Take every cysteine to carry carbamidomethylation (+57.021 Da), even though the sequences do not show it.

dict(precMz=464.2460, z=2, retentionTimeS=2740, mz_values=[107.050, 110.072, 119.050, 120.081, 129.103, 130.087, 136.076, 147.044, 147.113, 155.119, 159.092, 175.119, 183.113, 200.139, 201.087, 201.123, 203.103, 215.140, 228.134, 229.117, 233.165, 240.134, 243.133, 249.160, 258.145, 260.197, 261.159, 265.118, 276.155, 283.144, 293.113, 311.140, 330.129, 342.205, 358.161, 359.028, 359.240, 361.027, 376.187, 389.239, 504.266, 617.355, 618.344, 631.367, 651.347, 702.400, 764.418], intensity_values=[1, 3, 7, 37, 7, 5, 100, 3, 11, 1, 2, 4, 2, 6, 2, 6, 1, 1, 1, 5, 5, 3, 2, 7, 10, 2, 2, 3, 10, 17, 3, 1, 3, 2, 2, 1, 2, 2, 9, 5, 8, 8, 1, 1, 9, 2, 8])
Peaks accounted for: 147.113 y(1)+ +K, 276.155 y(2)+ +E, 389.239 y(3)+ +I, 504.266 y(4)+ +D, 617.355 y(5)+ +L, 764.418 y(6)+ +F, 311.140 b(2)+ +YF, 129.103 y(1)-H2O+, 130.087 y(1)-NH3+, 258.145 y(2)-H2O+, 283.144 a(2)+, 201.123 int LD-CO, 215.140 int IE-CO, 229.117 int LD, 233.165 int FL-CO, 243.133 int IE, 261.159 int FL, 342.205 int LDI, 358.161 int DIE, 376.187 int FLD, 120.081 immonium F, 136.076 immonium Y
Putative peptide: YFLDIEK [99%]
PTMs: none
Mass error: +2.7 ppm
Matched intensity: 78%
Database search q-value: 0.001
Source protein: Glucosamine-6-phosphate deaminase (nagB, S6A2Z1)
Location: 254-260
Observed mass: 926.477 Da

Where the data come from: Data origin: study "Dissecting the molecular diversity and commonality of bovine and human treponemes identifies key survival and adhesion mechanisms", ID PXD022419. Digest: trypsin. The mass spectrometer was Q Exactive.